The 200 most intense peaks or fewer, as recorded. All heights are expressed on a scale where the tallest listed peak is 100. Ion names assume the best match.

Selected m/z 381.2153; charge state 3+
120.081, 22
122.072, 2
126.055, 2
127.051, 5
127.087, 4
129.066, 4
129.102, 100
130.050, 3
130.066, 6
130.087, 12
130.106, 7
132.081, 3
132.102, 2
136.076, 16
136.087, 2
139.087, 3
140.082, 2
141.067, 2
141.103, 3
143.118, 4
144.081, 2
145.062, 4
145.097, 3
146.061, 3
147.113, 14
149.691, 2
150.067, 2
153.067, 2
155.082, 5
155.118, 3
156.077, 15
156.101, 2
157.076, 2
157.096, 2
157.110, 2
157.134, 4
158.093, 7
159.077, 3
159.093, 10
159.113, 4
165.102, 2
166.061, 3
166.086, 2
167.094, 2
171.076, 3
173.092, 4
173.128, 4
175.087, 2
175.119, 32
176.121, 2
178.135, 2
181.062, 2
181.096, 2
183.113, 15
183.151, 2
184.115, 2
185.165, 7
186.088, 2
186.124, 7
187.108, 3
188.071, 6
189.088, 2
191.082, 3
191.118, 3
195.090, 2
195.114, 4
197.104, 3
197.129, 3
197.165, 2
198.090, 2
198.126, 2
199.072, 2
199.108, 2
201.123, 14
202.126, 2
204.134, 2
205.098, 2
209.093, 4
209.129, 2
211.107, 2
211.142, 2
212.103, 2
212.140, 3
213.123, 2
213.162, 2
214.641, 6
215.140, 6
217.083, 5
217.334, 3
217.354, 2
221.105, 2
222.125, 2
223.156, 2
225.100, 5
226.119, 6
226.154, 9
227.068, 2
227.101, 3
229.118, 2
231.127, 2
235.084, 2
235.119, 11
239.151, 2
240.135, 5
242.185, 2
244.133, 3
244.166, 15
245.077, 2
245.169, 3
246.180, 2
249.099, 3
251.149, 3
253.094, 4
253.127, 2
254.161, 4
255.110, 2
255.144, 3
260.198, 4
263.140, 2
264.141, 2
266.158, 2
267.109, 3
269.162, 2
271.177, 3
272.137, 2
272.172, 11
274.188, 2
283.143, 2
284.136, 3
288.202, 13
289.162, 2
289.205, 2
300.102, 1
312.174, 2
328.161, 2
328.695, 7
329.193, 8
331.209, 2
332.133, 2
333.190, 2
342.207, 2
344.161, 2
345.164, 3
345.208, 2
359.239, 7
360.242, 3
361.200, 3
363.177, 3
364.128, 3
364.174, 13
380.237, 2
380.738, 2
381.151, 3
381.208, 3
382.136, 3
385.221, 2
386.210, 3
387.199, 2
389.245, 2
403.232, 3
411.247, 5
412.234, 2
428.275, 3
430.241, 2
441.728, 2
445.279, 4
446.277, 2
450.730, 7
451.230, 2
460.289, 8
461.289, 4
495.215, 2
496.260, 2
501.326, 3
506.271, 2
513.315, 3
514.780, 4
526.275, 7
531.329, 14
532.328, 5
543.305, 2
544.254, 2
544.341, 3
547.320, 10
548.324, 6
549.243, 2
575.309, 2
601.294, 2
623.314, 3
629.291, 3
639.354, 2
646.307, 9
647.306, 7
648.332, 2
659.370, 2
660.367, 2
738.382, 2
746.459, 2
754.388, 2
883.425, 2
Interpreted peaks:
- y1, 175.119
- y2, 272.172
- y3, 428.275
- y3^2, 214.641
- y4, 543.305
- y5^2, 328.695
- y6^2, 386.210
- y7^2, 450.730
- y8^2, 514.780
- b2, 242.185
- y1-H2O, 157.110
- y1-NH3, 158.093
- y2-H2O, 254.161
- y2-NH3, 255.144
- y3-NH3, 411.247
- y4-NH3, 526.275
- y5-NH3, 639.354
- y6-NH3, 754.388
- y7-NH3, 883.425
- y7-H2O^2, 441.728
- y8-NH3^2, 506.271
- b4-NH3^2, 235.119
- y1 iso1, 176.121
- y7^2 iso1, 451.230
Best hit: LKEDLDRPR
Confidence: 99%
Modified residues: none | Precursor mass error: -0.9 ppm | Measured neutral mass: 1140.624 Da | Order not fixed by the main ion series: none

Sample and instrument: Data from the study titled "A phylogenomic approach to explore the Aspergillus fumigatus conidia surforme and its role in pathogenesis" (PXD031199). Experimental condition: material: conidial surface peptides (trypsin shaving); medium: potato dextrose agar. Proteins were digested with trypsin. Instrument | Q Exactive HF.